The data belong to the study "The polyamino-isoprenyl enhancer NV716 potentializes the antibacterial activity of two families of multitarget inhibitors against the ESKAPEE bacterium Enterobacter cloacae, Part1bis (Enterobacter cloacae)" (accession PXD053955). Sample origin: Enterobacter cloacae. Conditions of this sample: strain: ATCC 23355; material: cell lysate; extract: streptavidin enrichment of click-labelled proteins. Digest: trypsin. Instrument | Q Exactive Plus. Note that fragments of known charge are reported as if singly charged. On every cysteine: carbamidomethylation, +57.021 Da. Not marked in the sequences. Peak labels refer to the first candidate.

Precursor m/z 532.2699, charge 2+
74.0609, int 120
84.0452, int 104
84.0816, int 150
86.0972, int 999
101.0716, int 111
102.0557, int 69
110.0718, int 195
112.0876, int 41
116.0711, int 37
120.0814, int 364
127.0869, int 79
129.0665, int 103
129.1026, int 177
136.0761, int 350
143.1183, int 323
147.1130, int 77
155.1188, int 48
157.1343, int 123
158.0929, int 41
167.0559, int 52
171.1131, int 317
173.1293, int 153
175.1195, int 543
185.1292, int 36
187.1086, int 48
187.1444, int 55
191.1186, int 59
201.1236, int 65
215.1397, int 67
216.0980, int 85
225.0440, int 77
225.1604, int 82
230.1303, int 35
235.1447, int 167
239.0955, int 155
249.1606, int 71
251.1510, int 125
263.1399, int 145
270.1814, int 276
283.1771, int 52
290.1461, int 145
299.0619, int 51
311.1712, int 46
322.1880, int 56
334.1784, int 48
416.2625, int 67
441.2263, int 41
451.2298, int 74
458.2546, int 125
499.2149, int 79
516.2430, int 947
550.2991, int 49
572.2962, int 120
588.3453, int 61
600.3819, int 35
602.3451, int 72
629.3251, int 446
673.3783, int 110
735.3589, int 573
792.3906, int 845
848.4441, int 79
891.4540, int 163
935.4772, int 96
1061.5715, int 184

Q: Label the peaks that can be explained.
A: y1 +R 175.1195, y3 +PW 458.2546, y4 +N 572.2962, y5 +Y 735.3589, y6 +I 848.4441, y7 +S 935.4772, b2 +GA 129.0665, b3 +S 216.0980, y1-NH3 158.0929, y3-NH3 441.2263, b4-H2O 311.1712, a2 101.0716, imm L/I 86.0972, imm R-NH3 112.0876, imm Y 136.0761

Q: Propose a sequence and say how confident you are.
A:
  GASIYNPWR, almost certain, 99%

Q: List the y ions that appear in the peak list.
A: y1, y3, y4, y5, y6 and y7.

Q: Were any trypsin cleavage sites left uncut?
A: No missed cleavages.

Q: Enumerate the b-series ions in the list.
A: b2 and b3.

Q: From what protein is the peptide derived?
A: Penicillin-binding protein 1B (mrcB, A0A2T4Y586), residues 355 to 363 (shared; other genes: 4).